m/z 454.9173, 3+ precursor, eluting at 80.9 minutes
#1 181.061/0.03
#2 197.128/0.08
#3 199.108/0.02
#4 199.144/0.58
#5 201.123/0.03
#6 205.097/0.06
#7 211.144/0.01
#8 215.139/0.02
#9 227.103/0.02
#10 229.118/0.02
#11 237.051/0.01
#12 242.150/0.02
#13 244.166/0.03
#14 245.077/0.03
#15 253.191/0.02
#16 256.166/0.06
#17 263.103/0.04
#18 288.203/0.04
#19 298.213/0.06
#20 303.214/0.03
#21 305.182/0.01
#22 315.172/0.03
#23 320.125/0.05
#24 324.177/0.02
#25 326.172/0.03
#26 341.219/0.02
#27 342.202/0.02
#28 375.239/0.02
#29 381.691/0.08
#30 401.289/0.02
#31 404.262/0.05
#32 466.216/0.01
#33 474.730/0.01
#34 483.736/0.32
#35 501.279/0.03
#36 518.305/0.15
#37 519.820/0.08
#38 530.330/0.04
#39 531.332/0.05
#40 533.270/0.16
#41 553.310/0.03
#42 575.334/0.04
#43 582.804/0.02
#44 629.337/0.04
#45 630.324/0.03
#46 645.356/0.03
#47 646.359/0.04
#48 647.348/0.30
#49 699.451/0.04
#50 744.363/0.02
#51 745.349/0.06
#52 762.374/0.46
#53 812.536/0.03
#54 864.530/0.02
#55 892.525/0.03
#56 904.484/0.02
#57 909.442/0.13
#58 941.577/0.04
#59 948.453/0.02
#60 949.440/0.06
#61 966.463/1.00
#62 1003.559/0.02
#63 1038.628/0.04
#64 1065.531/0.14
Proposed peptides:
  VVVVGFDENTKR - 0.99
Modified residues: none
Chemical formula: C60H99N17O19
Error: -0.2 ppm
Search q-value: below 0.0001
Source protein: 30S ribosomal protein S1 (rpsA, Q8KFN4)
Residues: 234-245
Organism: Chlorobaculum tepidum
Order not shown by the fragments: K11-R12
Peaks accounted for:
303.214,y2
404.262,y3
518.305,y4
647.348,y5
324.177,y5++
762.374,y6
381.691,y6++
909.442,y7
966.463,y8
483.736,y8++
1065.531,y9
533.270,y9++
582.804,y10++
199.144,b2
298.213,b3
501.279,y4-NH3
629.337,y5-H2O
630.324,y5-NH3
315.172,y5-H2O++
744.363,y6-H2O
745.349,y6-NH3
948.453,y8-H2O
949.440,y8-NH3
474.730,y8-H2O++
205.097,internal GF
245.077,internal DE
256.166,internal VVG
263.103,internal FD
320.125,internal GFD

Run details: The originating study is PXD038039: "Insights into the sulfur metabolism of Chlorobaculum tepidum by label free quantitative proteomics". Organism: Chlorobaculum tepidum TLS. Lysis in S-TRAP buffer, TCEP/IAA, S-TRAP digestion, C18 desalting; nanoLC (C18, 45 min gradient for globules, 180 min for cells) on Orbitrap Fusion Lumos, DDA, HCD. Conditions of this sample: material: whole cell lysate; time: 40 hours post incubation. The enzyme used for digestion was trypsin. Acquired with HCD fragmentation.